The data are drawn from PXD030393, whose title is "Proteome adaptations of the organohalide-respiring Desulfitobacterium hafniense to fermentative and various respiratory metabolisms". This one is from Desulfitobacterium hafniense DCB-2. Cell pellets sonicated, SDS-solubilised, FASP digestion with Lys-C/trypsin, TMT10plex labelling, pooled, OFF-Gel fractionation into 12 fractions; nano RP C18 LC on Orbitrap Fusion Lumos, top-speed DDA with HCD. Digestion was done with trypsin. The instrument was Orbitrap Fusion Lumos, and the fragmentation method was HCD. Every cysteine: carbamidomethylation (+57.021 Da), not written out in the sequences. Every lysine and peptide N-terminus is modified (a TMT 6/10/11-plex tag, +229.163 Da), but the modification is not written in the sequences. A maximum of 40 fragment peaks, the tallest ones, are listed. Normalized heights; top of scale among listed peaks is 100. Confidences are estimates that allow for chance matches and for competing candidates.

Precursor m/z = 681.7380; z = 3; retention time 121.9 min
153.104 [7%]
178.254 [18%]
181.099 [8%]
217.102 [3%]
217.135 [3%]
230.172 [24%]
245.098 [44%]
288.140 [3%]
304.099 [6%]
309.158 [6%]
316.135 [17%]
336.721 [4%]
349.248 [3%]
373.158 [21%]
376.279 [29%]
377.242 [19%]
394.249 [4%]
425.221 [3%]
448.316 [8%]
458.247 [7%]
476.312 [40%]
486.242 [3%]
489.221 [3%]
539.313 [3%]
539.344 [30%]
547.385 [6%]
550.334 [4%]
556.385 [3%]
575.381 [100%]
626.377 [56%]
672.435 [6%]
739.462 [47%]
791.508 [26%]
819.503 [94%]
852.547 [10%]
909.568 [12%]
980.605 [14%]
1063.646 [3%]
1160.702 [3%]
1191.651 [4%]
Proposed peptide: FVVPFPM(+15.99)AGILSYK [99%]
PTMs: oxidation on M7; Formula: C94[13C]8H157N17[15N]2O22S; Monoisotopic mass: 2042.1680 Da; Mass error: +11.8 ppm; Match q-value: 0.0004; Source protein: Flagellar Assembly Protein A N-terminal region domain-containing protein (Dhaf_4099, B8FTL6); Position in protein: 40-53; Organism: Desulfitobacterium hafniense
Ion assignments: {"376.28": "y1+ +K", "539.34": "y2+ +Y", "626.38": "y3+ +S", "739.46": "y4+ +L", "852.55": "y5+ +I", "909.57": "y6+ +G", "980.61": "y7+ +A", "377.24": "b1+ +F", "476.31": "b2+ +V", "575.38": "b3+ +V", "672.44": "b4+ +P", "819.50": "b5+ +F", "1191.65": "b9+", "1063.65": "y8-CH4SO+", "1160.70": "y9-CH4SO+", "349.25": "a1+", "448.32": "a2+", "547.39": "a3+", "791.51": "a5+", "217.10": "internal PM(+15.99)-CO", "245.10": "internal PM(+15.99)", "316.14": "internal PM(+15.99)A", "373.16": "internal PM(+15.99)AG", "486.24": "internal PM(+15.99)AGI", "489.22": "internal PFPM(+15.99)", "230.17": "whole tag"}